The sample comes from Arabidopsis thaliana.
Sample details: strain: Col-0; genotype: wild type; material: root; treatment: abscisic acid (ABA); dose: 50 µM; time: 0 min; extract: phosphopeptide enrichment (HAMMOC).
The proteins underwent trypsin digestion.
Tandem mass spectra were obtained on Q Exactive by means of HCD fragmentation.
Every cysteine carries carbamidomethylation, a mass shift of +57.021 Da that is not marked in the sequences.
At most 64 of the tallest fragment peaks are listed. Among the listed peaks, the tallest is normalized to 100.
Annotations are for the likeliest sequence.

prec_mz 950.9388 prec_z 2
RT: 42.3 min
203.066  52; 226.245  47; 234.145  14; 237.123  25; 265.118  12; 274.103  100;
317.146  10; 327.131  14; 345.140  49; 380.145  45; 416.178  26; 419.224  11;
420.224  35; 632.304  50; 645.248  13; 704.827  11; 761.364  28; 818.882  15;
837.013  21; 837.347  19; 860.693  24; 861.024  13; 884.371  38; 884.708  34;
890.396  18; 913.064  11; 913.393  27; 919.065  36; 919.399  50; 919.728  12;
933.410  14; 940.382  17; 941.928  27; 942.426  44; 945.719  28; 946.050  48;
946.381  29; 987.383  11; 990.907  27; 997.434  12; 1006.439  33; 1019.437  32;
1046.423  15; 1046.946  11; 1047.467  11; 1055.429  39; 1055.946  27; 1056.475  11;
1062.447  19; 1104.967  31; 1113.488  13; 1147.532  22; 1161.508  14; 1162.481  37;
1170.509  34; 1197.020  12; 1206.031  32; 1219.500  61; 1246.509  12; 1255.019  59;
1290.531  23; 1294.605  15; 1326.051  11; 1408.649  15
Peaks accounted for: 419.224 -> y4 | 890.396 -> y8 | 1019.437 -> y9 | 1147.532 -> y10 | 1294.605 -> y11 | 1408.649 -> y12 | 704.827 -> y12(2+) | 818.882 -> y14(2+) | 265.118 -> b2 | 380.145 -> b3 | 237.123 -> a2 | 941.928 -> precursor-H2O(2+) | 942.426 -> precursor-NH3(2+)
First choice: TYDLNFKEENNNGSQK
Posterior probability: 99%
Modified residues: none
Calculated mass: 1899.8599 Da
Share of listed intensity explained: 17%
Backbone bonds with an ion: 8 of 15
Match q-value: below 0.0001